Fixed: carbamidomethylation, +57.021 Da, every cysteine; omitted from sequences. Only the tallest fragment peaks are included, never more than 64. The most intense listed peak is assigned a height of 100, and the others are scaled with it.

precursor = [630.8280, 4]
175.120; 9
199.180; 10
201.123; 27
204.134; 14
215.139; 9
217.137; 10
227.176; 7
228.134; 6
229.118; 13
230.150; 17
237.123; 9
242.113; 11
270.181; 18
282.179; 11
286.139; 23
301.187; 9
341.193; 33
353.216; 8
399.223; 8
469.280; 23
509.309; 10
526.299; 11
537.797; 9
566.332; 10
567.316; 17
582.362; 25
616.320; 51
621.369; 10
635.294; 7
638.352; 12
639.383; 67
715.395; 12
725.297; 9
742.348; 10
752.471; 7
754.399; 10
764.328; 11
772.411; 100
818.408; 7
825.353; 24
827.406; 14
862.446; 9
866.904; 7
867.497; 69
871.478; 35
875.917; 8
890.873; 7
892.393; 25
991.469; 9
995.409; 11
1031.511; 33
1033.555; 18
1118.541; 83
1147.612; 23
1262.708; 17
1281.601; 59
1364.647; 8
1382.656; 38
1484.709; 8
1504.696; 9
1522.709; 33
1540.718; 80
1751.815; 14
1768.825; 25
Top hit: TKAPAIGIDLGTTYSCVGVFQHGK
Match confidence: 0.99
Modified residues: only the fixed ones
Chemical formula: C112H178N30O34S
Error: -0.5 ppm
Intensity explained: 74%
Bonds covered: 19 of 23
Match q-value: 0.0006
Protein: Heat shock protein 70 (NEMVEDRAFT_v1g195315, A7T144)
Residues: 2-25
Species: Nematostella vectensis
Measured neutral mass: 2519.283 Da
Residues the ladder does not order: T1-K2, P4-A5, F20-Q21, G23-K24
Peak identities: 772.411 -> y7; 1118.541 -> y10; 1540.718 -> y14; 867.497 -> b9; 639.383 -> b7; 1281.601 -> y11; 616.320 -> y5; 1382.656 -> y12; 871.478 -> y8; 1031.511 -> y9; 341.193 -> y3; 1522.709 -> y14-H2O; 201.123 -> int(ID-CO); 1768.825 -> y16; 582.362 -> b6; 469.280 -> b5; 286.139 -> int(GID); 230.150 -> b2; 567.316 -> int(PAIGID); 827.406 -> y15++; 1751.815 -> y16-NH3; 204.134 -> y2; 229.118 -> int(ID); 715.395 -> y6; 282.179 -> int(PAI); 742.348 -> y13++; 621.369 -> b7-H2O; 301.187 -> b3; 875.917 -> y16-H2O++; 399.223 -> int(IGID); 353.216 -> int(APAI); 1364.647 -> y12-H2O; 752.471 -> b8; 818.408 -> y15-H2O++

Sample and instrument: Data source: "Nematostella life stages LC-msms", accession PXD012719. Sample from Nematostella vectensis. Digestion: trypsin. The mass spectrometer was Q Exactive. Fragment m/z values are singly charged equivalents where a charge could be assigned, and as recorded otherwise.